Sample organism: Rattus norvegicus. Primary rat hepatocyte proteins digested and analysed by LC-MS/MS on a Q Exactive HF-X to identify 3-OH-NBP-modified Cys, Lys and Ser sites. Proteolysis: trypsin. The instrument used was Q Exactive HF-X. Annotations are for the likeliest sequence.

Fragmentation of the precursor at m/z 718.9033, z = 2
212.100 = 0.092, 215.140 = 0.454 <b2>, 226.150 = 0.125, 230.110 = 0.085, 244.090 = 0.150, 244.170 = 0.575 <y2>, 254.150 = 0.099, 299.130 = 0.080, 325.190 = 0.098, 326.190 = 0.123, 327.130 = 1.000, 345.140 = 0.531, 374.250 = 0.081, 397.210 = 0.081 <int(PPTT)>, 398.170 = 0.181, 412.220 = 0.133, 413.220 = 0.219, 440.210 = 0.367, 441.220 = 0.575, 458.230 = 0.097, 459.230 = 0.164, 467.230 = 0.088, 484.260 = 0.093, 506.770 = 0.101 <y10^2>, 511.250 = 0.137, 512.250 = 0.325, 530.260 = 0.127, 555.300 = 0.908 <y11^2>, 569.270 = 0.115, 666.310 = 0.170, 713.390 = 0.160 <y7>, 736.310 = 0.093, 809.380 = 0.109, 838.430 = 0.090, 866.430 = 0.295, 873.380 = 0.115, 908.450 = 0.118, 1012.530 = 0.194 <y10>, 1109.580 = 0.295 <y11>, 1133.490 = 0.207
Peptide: TLLPPTTPGDTVPK
Confidence: likely